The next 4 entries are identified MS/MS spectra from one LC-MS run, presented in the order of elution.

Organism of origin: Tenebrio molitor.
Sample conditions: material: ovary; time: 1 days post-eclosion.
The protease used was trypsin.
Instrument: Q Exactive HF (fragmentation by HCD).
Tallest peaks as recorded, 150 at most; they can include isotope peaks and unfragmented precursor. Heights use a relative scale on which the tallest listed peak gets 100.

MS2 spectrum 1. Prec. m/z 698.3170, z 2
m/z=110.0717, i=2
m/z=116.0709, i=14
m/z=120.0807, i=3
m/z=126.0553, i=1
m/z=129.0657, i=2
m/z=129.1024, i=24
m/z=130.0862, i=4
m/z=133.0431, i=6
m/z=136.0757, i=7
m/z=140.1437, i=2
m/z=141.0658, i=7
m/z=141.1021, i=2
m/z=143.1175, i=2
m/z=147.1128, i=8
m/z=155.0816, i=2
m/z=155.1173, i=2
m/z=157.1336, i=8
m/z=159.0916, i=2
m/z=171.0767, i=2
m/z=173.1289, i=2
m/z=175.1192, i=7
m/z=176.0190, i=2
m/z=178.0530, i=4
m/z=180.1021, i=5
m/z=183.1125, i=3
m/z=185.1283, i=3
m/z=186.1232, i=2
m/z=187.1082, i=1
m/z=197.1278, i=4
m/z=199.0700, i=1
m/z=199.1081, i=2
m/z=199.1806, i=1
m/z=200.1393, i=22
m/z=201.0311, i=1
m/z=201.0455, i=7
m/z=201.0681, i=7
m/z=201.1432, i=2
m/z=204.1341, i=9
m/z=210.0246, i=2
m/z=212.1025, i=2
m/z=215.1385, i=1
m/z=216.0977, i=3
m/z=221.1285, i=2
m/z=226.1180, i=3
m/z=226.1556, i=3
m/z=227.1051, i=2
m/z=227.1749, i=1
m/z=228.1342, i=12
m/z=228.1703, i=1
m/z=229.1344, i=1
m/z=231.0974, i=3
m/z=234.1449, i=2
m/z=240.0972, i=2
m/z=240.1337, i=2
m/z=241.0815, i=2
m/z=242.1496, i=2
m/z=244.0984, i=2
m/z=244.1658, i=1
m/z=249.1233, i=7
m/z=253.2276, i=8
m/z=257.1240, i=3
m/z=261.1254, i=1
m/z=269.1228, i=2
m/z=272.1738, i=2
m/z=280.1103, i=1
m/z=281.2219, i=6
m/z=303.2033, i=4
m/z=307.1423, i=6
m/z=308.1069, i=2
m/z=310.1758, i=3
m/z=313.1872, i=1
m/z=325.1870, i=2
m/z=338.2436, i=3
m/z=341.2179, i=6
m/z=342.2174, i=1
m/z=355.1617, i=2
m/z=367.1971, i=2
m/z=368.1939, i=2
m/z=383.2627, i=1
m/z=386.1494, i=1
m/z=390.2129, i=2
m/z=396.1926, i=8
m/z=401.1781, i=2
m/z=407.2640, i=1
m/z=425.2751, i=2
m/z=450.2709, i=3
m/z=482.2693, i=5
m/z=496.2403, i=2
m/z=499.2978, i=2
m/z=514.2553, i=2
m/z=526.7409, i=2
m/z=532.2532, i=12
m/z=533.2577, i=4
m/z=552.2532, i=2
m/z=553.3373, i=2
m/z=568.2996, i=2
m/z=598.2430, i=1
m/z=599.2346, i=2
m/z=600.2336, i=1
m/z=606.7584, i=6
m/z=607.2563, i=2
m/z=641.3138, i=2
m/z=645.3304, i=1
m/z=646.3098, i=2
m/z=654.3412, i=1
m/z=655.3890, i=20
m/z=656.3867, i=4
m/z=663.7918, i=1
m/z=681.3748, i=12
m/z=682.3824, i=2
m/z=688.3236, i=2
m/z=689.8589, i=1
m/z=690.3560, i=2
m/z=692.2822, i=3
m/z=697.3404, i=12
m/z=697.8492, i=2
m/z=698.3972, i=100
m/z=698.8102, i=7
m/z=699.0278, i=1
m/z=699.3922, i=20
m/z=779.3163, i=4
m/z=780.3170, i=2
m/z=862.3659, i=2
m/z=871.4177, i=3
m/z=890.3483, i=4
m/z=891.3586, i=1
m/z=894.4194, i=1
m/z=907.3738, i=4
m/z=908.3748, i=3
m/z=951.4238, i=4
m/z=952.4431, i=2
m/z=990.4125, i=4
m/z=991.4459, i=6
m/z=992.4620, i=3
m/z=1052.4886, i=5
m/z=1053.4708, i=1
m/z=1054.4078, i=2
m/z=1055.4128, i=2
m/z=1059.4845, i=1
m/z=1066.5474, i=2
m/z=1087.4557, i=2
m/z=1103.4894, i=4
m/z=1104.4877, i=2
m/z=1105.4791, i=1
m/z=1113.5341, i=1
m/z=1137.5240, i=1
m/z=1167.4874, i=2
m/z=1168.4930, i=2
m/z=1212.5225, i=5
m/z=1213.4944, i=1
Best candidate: NILM[+15.9949]QSC[+57.0215]PQC[+57.0215]K picked at isotope +1
Certainty: confident, 99%
Calculated monoisotopic mass: 1393.6152 Da
Annotated peaks: y1 at 147.1128; y2 at 307.1423; y4 at 532.2532; y5 at 692.2822; y6 at 779.3163; y7 at 907.3738; y8 at 1054.4078; y9 at 1167.4874; b2 at 228.1342; b3 at 341.2179; y1-H2O at 129.1024; y1-NH3 at 130.0862; y7-NH3 at 890.3483; y8-CH4SO at 990.4125; y9-CH4SO at 1103.4894; a2 at 200.1393; internal C[+57.0215]PQ at 386.1494; imm(C(cam)) at 133.0431; y4 iso1 at 533.2577; y6 iso1 at 780.3170; y7-NH3 iso1 at 891.3586; y7 iso1 at 908.3748; y8 iso1 at 1055.4128; y9-CH4SO iso1 at 1104.4877; y9 iso1 at 1168.4930

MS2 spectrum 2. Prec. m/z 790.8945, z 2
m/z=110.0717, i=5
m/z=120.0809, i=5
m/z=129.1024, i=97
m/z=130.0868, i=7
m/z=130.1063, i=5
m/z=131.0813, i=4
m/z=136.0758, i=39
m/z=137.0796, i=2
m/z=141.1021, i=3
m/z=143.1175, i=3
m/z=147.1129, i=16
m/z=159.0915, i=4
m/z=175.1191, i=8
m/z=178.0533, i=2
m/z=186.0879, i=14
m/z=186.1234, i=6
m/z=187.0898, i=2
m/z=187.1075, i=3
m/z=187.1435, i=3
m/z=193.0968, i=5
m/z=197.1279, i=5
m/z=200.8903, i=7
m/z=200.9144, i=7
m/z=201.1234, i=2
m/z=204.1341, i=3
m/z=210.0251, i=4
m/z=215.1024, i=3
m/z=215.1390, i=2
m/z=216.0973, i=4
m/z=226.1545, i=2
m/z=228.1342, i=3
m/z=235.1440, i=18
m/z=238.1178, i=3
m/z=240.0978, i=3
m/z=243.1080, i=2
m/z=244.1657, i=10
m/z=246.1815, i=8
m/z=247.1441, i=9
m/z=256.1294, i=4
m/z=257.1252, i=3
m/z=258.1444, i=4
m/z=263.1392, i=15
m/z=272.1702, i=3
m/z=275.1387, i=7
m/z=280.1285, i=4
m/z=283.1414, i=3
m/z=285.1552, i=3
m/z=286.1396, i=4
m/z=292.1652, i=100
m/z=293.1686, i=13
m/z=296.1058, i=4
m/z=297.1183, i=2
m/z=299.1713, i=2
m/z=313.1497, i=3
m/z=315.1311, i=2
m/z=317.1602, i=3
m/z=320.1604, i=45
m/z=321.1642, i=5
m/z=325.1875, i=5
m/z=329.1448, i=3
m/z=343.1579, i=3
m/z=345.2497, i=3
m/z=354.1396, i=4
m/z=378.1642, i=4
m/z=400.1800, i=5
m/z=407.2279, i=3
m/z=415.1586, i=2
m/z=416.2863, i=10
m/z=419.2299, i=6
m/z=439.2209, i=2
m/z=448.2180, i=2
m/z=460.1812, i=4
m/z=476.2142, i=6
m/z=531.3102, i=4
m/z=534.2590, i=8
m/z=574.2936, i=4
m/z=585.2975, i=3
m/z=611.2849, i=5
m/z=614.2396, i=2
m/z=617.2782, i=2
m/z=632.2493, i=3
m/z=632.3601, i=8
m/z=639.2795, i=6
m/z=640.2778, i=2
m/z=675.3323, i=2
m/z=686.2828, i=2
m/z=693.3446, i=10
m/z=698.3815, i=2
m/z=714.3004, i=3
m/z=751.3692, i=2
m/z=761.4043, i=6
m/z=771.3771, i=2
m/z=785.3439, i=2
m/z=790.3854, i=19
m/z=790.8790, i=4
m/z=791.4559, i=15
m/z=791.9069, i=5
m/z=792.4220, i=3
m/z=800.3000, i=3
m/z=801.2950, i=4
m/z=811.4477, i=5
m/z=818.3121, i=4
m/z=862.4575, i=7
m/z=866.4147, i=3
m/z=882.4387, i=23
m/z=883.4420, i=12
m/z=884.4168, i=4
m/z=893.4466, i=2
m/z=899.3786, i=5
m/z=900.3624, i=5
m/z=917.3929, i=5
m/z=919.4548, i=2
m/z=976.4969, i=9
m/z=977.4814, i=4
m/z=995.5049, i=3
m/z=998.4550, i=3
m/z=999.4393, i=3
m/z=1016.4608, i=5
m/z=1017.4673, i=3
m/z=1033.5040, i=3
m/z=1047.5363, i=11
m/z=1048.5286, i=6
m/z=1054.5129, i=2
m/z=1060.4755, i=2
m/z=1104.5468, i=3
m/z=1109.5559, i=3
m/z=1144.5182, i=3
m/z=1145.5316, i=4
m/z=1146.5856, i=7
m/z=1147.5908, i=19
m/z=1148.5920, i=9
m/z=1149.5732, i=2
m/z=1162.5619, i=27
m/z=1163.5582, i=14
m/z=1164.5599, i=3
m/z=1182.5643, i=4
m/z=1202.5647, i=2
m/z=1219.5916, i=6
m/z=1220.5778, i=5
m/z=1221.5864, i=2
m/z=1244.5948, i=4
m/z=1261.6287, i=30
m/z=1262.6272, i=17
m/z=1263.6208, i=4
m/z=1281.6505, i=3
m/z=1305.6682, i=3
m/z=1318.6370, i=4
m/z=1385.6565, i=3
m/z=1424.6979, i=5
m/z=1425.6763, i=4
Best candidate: [+57.0215]-VYVDANTETDAVVK
Certainty: fairly confident, 85%
Calculated monoisotopic mass: 1579.7730 Da | Mass error: +0.9 ppm
Annotated peaks: y1 at 147.1129; y2 at 246.1815; y3 at 345.2497; y4 at 416.2863; y5 at 531.3102; y6 at 632.3601; y7 at 761.4043; y8 at 862.4575; y9 at 976.4969; y10 at 1047.5363; y11 at 1162.5619; y12 at 1261.6287; y13 at 1424.6979; b2 at 320.1604; b3 at 419.2299; b4 at 534.2590; y1-NH3 at 130.0868; y11-NH3 at 1145.5316; y12-NH3 at 1244.5948; a1 at 129.1024; a2 at 292.1652; internal AN at 186.0879; internal VD-CO at 187.1075; internal VD at 215.1024; internal NT at 216.0973; internal YV-CO at 235.1440; internal YV at 263.1392; internal VDA at 286.1396; internal YVD at 378.1642; internal VDAN at 400.1800; imm(Y) at 136.0758; a1 iso1 at 130.1063; imm(Y) iso1 at 137.0796; internal AN iso1 at 187.0898; a2 iso1 at 293.1686; b2 iso1 at 321.1642; y11 iso1 at 1163.5582; y11 iso2 at 1164.5599; y12 iso1 at 1262.6272; y12 iso2 at 1263.6208

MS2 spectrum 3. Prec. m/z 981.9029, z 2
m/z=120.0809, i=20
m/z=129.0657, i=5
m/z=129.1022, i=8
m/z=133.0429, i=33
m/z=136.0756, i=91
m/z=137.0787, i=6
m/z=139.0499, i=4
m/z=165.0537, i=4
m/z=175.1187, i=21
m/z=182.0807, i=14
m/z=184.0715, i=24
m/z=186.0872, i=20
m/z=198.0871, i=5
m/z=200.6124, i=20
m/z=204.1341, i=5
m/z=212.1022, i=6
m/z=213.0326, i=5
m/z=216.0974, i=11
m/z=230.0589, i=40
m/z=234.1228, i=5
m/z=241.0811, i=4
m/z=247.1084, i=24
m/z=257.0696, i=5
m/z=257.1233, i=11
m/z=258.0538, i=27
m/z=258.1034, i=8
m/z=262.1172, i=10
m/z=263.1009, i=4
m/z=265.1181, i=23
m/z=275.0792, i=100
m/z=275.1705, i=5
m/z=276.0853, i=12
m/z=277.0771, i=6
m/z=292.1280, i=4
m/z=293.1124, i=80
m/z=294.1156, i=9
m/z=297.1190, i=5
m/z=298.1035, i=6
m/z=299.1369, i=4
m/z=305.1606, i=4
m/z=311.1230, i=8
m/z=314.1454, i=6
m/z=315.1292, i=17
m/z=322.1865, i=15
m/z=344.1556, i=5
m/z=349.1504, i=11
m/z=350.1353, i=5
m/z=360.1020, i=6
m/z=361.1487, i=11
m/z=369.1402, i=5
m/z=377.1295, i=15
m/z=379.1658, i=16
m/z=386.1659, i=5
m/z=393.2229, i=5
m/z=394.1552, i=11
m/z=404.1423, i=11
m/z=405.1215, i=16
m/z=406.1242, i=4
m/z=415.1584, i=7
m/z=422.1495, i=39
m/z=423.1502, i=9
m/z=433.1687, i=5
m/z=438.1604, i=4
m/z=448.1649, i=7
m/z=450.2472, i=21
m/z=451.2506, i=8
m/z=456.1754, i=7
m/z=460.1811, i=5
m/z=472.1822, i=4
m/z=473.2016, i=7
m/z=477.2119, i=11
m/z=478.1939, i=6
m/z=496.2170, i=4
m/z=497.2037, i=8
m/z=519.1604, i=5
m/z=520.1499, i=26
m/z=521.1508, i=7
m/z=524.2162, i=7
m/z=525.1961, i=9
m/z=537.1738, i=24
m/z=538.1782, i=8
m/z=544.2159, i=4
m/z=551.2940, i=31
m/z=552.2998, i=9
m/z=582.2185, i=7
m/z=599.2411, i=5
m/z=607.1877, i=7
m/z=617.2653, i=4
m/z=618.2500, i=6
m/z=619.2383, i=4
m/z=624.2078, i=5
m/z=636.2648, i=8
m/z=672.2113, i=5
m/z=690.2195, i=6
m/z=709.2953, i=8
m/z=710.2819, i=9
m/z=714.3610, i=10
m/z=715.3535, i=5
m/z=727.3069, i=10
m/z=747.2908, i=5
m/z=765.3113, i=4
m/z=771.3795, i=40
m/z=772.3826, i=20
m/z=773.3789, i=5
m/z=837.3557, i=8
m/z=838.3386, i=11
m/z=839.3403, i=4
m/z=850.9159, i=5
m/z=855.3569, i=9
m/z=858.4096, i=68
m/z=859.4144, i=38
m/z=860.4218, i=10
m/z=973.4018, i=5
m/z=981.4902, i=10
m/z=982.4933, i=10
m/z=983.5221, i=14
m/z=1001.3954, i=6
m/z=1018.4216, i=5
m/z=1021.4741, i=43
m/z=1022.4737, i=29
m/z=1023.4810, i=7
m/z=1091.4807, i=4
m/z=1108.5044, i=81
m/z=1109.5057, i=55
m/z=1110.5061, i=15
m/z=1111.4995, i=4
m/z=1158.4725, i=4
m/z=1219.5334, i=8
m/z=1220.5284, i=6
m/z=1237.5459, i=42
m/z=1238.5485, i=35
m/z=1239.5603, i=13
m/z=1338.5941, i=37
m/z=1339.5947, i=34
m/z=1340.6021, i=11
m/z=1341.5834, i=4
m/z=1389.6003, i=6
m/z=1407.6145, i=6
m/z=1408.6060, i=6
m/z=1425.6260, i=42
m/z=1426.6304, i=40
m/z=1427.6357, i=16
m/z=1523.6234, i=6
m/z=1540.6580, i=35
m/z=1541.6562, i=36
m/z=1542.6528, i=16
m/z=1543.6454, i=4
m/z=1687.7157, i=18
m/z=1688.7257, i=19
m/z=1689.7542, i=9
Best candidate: C[+57.0215]NFDSTESYSGYTGAFR picked at isotope +1
Certainty: confident, 99%
Calculated monoisotopic mass: 1960.7898 Da
Annotated peaks: y1 at 175.1187; y2 at 322.1865; y3 at 393.2229; y4 at 450.2472; y5 at 551.2940; y6 at 714.3610; y7 at 771.3795; y8 at 858.4096; y9 at 1021.4741; y10 at 1108.5044; y11 at 1237.5459; y12 at 1338.5941; y13 at 1425.6260; y14 at 1540.6580; y15 at 1687.7157; b2 at 275.0792; b3 at 422.1495; b4 at 537.1738; b5 at 624.2078; y2-NH3 at 305.1606; y10-NH3 at 1091.4807; y11-H2O at 1219.5334; y13-H2O at 1407.6145; y14-NH3 at 1523.6234; b2-H2O at 257.0696; b2-NH3 at 258.0538; b3-H2O at 404.1423; b3-NH3 at 405.1215; b4-H2O at 519.1604; b4-NH3 at 520.1499; b5-NH3 at 607.1877; a1 at 133.0429; a3 at 394.1552; internal GA at 129.0657; internal NF-CO at 234.1228; internal YT-H2O at 247.1084; internal NF at 262.1172; internal FD at 263.1009; internal YT at 265.1181; internal FDS at 350.1353; imm(F) at 120.0809; imm(Y) at 136.0756; imm(Y) iso1 at 137.0787; b2 iso1 at 276.0853; b3-NH3 iso1 at 406.1242; b3 iso1 at 423.1502; y4 iso1 at 451.2506; b4-NH3 iso1 at 521.1508; b4 iso1 at 538.1782; y5 iso1 at 552.2998; y7 iso1 at 772.3826; y7 iso2 at 773.3789; y8 iso1 at 859.4144; y8 iso2 at 860.4218; y9 iso1 at 1022.4737; y9 iso2 at 1023.4810; y10 iso1 at 1109.5057; y10 iso2 at 1110.5061; y11-H2O iso1 at 1220.5284; y11 iso1 at 1238.5485; y11 iso2 at 1239.5603; y12 iso1 at 1339.5947; y12 iso2 at 1340.6021; y13-H2O iso1 at 1408.6060; y13 iso1 at 1426.6304; y13 iso2 at 1427.6357; y14 iso1 at 1541.6562; y14 iso2 at 1542.6528; y14 iso3 at 1543.6454; y15 iso1 at 1688.7257

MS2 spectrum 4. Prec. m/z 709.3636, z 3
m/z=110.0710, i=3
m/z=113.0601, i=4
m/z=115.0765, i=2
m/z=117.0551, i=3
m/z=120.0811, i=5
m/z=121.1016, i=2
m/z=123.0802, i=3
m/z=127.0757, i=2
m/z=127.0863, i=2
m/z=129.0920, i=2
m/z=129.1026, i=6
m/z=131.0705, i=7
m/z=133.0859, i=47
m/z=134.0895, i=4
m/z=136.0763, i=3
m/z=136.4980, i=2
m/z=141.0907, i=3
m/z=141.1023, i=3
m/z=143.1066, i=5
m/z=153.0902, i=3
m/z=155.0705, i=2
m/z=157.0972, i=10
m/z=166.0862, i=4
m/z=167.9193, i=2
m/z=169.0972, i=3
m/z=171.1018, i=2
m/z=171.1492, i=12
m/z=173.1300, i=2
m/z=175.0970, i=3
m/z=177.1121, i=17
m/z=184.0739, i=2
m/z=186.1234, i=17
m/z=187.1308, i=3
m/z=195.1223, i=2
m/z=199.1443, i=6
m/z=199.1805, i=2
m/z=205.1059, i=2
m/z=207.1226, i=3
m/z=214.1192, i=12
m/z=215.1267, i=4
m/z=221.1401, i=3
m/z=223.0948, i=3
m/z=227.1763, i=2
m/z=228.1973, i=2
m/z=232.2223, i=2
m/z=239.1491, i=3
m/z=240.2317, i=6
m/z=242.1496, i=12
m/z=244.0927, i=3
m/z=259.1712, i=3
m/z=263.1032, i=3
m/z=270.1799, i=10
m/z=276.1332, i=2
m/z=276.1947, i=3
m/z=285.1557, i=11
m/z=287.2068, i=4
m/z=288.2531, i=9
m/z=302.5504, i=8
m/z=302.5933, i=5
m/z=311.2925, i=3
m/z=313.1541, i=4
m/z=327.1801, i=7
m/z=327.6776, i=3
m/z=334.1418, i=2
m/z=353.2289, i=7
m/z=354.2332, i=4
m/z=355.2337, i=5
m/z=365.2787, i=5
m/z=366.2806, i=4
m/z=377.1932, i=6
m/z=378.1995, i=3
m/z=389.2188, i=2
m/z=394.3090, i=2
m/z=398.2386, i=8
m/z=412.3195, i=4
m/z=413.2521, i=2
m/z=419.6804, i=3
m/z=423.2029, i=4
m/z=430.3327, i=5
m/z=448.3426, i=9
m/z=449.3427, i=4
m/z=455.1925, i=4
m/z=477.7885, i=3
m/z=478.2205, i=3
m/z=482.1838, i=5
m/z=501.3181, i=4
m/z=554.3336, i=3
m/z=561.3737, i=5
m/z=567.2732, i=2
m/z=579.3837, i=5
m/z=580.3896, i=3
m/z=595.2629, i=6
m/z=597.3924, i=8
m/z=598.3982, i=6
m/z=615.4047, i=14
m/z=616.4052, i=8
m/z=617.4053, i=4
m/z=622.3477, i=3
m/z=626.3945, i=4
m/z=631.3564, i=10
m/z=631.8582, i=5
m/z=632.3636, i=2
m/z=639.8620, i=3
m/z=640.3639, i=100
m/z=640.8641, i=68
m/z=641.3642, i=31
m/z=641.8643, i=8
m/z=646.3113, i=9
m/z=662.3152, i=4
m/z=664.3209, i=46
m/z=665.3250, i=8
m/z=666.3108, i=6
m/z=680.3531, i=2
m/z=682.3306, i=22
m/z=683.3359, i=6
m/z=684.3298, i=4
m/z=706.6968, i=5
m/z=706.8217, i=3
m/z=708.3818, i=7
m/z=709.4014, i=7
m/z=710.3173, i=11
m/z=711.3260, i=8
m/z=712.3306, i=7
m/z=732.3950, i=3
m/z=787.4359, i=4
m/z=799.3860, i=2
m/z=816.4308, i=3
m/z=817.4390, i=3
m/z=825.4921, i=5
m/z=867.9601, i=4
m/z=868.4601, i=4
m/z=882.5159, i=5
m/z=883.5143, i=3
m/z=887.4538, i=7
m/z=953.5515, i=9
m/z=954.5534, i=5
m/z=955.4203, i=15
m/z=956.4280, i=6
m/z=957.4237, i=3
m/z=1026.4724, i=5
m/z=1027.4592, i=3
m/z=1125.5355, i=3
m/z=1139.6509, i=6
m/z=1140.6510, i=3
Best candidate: NVALGVFDALVAPC[+57.0215]SHINEV picked at isotope +1
Certainty: fairly confident, 90%
Calculated monoisotopic mass: 2124.0674 Da
Annotated peaks: y8 at 955.4203; y8^2 at 478.2205; y9 at 1026.4724; y10 at 1125.5355; b2 at 214.1192; b3 at 285.1557; b4 at 398.2386; b6 at 554.3336; b8 at 816.4308; b9 at 887.4538; b8-NH3 at 799.3860; a2 at 186.1234; imm(H) at 110.0710; imm(F) at 120.0811; b8 iso1 at 817.4390; y8 iso1 at 956.4280; y8 iso2 at 957.4237